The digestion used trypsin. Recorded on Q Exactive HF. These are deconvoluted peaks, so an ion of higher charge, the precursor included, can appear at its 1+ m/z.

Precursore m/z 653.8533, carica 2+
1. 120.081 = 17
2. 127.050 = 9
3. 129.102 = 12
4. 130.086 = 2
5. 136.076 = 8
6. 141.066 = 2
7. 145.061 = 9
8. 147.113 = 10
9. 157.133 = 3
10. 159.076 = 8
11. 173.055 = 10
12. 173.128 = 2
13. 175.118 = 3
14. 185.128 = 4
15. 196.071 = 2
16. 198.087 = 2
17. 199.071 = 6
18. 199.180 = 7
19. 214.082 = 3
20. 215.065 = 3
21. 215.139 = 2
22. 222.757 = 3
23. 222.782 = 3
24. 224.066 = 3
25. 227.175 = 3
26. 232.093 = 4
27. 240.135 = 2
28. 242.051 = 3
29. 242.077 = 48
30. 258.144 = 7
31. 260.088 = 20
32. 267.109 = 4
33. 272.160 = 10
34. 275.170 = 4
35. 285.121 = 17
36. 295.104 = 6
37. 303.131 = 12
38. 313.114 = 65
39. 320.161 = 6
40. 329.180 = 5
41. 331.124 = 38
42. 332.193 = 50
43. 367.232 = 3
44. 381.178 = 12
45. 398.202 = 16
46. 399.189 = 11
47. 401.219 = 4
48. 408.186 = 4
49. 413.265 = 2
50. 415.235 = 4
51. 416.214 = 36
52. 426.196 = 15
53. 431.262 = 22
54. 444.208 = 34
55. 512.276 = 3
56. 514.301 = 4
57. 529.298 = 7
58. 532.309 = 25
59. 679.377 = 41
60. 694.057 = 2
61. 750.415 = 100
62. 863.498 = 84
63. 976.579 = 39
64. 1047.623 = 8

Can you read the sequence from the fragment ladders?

The precursor, m/z 653.8533 with charge state 2+, has neutral mass 1305.692 Da.

y series (read from the C-terminus; start 19.018, water plus a proton):
y1 147.113: +128.095 = K
y2 275.170: +128.057 = Q
y3 332.193: +57.023 = G
y4 431.262: +99.069 = V
y5 532.309: +101.047 = T
y6 679.377: +147.068 = F
y7 750.415: +71.038 = A
y8 863.498: +113.083 = L/I
y9 976.579: +113.081 = L/I
y10 1047.623: +71.044 = A
The gap from the last y ion to the whole peptide (MH+) is 259.08, which corresponds to a gap that this step does not resolve

Take a proton (1.007) as the start and read the b series from the N-terminus:
b2 173.055: +172.048 = a gap that fits D + G (order open)
b3 260.088: +87.033 = S
b4 331.124: +71.036 = A
b5 444.208: +113.084 = L/I

The steps fix (172.048 Da)SALLAFTVGQK, where a mass stands for residues that they leave open. Mass does not tell L from I, so L stands for either.

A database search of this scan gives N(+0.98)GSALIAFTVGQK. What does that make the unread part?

N(+0.98)G weighs 172.048, for the gap of 172.048.
Peptide mass: 1305.693 Da (calculated).

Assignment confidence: very strong
Peak annotations: 120.081 [imm(F)], 129.102 [y1-H2O], 130.086 [y1-NH3], 141.066 [int(SA-H2O)], 145.061 [a2], 147.113 [y1], 157.133 [int(AL-CO)], 159.076 [int(SA)], 173.055 [b2], 185.128 [int(AL)], 199.180 [int(LI-CO)], 227.175 [int(LI)], 232.093 [a3], 242.077 [b3-H2O], 258.144 [y2-NH3], 260.088 [b3], 272.160 [int(SAL)], 275.170 [y2], 303.131 [a4], 313.114 [b4-H2O], 320.161 [int(AFT)], 329.180 [int(GSAL)], 331.124 [b4], 332.193 [y3], 416.214 [a5], 426.196 [b5-H2O], 431.262 [y4], 444.208 [b5], 514.301 [y5-H2O], 532.309 [y5], 679.377 [y6], 750.415 [y7], 863.498 [y8], 976.579 [y9], 1047.623 [y10]